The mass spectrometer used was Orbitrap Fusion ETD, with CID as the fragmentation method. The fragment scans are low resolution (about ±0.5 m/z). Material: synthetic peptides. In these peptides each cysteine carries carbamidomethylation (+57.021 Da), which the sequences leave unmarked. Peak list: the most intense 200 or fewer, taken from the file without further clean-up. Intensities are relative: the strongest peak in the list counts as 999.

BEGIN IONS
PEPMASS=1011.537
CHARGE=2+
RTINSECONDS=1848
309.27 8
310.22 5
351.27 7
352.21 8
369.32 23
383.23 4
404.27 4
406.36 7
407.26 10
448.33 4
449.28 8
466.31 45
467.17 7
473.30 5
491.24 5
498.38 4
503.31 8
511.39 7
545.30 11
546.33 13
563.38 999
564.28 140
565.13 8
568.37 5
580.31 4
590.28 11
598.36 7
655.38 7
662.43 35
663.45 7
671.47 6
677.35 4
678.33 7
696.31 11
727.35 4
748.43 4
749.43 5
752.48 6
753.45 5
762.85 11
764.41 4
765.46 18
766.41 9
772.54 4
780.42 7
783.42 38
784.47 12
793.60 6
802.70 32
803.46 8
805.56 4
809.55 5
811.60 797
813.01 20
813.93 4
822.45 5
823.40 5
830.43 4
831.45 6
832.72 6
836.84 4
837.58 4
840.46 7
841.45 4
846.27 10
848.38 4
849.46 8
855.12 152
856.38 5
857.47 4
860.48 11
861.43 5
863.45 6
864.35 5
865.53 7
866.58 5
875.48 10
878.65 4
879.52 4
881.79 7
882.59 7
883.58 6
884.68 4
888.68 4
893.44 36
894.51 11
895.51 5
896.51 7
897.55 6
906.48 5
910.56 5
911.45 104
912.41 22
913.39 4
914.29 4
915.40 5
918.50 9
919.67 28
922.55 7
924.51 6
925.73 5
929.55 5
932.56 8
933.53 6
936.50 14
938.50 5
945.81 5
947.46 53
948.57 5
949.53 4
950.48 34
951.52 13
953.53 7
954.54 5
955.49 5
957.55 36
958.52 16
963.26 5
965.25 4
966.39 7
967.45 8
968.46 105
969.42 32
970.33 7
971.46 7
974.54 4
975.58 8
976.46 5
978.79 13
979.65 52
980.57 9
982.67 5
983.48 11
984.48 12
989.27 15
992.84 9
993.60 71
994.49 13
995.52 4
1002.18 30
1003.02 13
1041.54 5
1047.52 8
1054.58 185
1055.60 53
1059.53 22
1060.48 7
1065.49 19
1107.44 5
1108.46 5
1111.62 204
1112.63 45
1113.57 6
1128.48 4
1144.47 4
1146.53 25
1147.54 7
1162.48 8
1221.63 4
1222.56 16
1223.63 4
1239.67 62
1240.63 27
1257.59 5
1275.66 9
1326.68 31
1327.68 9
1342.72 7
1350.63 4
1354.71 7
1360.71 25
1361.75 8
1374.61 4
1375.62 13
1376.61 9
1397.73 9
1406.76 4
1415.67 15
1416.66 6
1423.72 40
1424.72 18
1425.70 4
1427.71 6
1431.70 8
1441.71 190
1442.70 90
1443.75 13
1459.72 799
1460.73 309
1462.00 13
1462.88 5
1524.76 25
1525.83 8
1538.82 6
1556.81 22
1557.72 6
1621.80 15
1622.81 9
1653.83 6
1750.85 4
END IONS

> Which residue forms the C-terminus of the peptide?
R, that is, arginine.

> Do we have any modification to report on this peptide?
Modifications to report: none.

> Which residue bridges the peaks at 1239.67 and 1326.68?
Between the peaks lies a gap of 87.01, matching serine (S), for which the residue mass is 87.03.

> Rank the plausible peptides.
1. ALESPPTSQGPPPTVPPPPR, probability 0.99

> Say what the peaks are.
369.32  y3+
466.31  y4+
467.17  y4+ M+1
563.38  y5+
564.28  y5+ M+1
662.43  y6+
663.45  y6+ M+1
783.42  b8+
784.47  b8+ M+1
811.60  y16++
855.12  y17++
893.44  b9-H2O+
894.51  b9-H2O+ M+1
911.45  b9+
912.41  b9+ M+1
919.67  y18++
950.48  b10-H2O+
951.52  b10-H2O+ M+1
957.55  y9+
958.52  y9+ M+1
968.46  b10+
969.42  b10+ M+1
1054.58  y10+
1055.60  y10+ M+1
1111.62  y11+
1112.63  y11+ M+1
1239.67  y12+
1240.63  y12+ M+1
1326.68  y13+
1327.68  y13+ M+1
1360.71  b14+
1361.75  b14+ M+1
1441.71  b15-H2O+
1459.72  b15+
1460.73  b15+ M+1
1524.76  y15+
1525.83  y15+ M+1
1556.81  b16+
1557.72  b16+ M+1